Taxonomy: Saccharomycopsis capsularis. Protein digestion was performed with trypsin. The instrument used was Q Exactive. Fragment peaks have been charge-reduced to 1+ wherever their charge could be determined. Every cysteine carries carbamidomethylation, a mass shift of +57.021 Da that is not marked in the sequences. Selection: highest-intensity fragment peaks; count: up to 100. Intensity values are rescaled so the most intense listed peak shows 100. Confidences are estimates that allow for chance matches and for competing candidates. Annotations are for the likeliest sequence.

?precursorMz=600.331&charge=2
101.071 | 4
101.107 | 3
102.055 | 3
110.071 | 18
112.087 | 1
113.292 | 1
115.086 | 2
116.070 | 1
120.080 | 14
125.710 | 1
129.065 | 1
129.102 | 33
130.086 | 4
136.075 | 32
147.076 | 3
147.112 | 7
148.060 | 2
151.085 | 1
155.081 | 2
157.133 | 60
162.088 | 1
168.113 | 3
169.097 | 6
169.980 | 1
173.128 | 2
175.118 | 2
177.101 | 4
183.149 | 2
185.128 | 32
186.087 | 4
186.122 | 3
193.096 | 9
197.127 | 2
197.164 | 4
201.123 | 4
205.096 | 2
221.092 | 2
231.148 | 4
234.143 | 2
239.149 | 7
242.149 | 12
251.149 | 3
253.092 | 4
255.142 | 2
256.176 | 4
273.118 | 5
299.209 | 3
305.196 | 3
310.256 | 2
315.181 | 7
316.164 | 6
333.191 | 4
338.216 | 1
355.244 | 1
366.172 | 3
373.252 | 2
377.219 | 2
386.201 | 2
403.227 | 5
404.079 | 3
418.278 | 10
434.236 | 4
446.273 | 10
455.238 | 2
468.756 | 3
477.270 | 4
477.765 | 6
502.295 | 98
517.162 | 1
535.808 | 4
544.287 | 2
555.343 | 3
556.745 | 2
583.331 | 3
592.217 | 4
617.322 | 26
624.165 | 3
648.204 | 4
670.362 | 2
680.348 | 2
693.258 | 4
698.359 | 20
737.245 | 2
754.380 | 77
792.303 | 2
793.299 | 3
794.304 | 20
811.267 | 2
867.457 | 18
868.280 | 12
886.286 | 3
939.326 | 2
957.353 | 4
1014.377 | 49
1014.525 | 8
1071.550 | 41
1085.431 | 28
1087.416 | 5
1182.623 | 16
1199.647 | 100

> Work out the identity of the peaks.
101.107 = a1; 102.055 = E immonium; 110.071 = H immonium; 112.087 = R-NH3 immonium; 120.080 = F immonium; 148.060 = y1; 168.113 = b2-H2O; 169.097 = b2-NH3; 186.122 = b2; 305.196 = a3; 315.181 = b3-H2O; 316.164 = b3-NH3; 333.191 = b3; 355.244 = int VRV; 366.172 = int LHD; 386.201 = y3-NH3; 403.227 = y3; 418.278 = a4; 434.236 = y7 2+; 446.273 = b4; 455.238 = int GFLH; 468.756 = b8-NH3 2+; 477.270 = b8 2+; 502.295 = y4; 583.331 = b5; 617.322 = y5; 670.362 = a6; 680.348 = b6-H2O; 698.359 = b6; 754.380 = y6; 867.457 = y7; 1014.525 = y8; 1071.550 = y9; 1199.647 = precursor

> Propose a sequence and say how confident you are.
KGFLHDVRVE
Confidence: 0.99

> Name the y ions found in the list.
y1, y3, y4, y5, y6, y7, y8 and y9.

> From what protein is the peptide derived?
Pyruvate dehydrogenase E1 component subunit alpha (DASC09_014810, A0AAV5QHQ6, Saccharomycopsis crataegensis), residues 396 to 405.